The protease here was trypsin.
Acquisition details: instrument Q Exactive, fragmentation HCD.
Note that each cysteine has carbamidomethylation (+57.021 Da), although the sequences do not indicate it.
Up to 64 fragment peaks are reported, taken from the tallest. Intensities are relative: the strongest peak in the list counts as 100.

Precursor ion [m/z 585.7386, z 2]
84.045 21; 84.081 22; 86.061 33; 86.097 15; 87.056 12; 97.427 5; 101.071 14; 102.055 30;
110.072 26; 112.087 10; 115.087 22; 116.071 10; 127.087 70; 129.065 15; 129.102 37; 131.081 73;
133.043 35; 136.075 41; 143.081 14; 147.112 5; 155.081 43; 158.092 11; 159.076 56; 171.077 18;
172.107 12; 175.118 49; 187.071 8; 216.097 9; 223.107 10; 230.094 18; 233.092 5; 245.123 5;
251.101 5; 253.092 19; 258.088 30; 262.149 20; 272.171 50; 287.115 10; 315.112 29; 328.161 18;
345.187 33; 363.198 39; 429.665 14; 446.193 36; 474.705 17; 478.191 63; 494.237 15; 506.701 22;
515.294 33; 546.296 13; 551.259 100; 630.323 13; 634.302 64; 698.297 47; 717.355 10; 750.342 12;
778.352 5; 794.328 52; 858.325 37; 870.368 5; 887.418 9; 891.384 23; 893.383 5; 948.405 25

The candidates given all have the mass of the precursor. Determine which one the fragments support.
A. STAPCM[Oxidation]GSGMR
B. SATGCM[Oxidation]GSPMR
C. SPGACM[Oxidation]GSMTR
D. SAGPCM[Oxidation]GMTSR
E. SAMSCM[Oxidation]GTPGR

The peptide is SAGPCM[Oxidation]GMTSR (D).

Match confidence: very high
Peaks accounted for: 551.26 y5, 131.08 a2, 478.19 y8^2+, 159.08 b2, 794.33 y7-64, 175.12 y1, 698.30 y6, 363.20 y3, 858.33 y7, 446.19 y8-64^2+, 133.04 Imm-C(cam), 345.19 y3-18, 315.11 int GPC, 948.41 y9-64, 891.38 y8-64, 506.70 y9^2+, 262.15 y2, 474.71 y9-64^2+, 494.24 y4, 429.67 y7^2+, 158.09 y1-17, 112.09 Imm-R-17, 216.10 b3, 245.12 y2-17